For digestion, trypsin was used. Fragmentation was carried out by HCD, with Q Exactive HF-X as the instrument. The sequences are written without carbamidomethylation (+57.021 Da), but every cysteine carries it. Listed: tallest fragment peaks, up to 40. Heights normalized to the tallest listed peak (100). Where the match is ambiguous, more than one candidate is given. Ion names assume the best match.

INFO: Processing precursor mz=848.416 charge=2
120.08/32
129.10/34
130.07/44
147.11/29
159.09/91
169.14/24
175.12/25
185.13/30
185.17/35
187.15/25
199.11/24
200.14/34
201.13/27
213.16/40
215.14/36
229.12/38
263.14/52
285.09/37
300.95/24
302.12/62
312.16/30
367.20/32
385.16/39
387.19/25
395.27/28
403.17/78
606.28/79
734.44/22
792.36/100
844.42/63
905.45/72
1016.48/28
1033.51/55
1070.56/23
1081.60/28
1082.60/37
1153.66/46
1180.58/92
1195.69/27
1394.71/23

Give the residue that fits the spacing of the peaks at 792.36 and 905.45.
The gap comes to 113.09. The residue that fits is leucine or isoleucine (L/I), residue mass 113.08.

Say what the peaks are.
- y1+ +K, 147.11
- y5+, 606.28
- y6+ +W, 792.36
- y7+ +L, 905.45
- y8+ +Q, 1033.51
- y9+ +F, 1180.58
- y11+ +TL, 1394.71
- b2+ +WD, 302.12
- b3+ +T, 403.17
- y1-H2O+, 129.10
- y3-H2O+, 387.19
- y8-NH3+, 1016.48
- b3-H2O+, 385.16
- internal TL-CO, 187.15
- internal TL, 215.14
- imm(F), 120.08
- imm(W), 159.09

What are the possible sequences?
{"WDTLFQLWSNEEK": "confident"}